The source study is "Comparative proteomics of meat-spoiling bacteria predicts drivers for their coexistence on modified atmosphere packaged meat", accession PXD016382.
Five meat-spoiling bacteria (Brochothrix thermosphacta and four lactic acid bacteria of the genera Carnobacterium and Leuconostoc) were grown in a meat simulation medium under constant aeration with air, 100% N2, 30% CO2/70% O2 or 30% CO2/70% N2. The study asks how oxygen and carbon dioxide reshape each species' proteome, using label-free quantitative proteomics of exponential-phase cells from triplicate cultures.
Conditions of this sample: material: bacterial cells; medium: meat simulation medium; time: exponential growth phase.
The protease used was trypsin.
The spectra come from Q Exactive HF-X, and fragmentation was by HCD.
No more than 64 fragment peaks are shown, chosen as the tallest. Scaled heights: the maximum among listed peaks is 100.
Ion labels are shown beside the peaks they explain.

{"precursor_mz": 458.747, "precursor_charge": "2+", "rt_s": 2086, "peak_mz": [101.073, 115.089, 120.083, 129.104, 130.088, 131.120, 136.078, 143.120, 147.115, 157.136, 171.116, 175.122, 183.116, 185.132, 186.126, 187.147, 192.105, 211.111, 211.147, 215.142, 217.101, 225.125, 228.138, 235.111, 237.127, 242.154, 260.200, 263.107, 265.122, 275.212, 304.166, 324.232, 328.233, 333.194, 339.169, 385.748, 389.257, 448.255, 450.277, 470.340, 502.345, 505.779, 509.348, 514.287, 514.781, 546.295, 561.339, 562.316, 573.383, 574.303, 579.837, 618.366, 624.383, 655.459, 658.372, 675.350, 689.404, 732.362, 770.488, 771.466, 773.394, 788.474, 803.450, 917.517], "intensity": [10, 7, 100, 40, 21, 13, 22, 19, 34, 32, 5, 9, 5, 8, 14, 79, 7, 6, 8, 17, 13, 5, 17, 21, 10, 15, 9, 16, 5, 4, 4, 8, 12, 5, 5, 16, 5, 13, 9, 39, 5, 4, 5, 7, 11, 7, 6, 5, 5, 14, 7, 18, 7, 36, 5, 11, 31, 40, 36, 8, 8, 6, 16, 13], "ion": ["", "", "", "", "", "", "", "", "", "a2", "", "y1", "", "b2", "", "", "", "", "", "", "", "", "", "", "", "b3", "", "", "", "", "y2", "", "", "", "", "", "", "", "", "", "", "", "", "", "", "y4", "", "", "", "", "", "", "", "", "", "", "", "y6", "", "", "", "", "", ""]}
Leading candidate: ALGELEER
Estimated confidence: 0.90
Explained intensity: 11%
Protein match: ATP-dependent RecD2 DNA helicase (recD2, A0A1D2LFR3)
Protein positions: 334-341
Species: Brochothrix thermosphacta
Measured neutral mass: 915.479 Da
Order taken from the database: A1-L2, L5-E6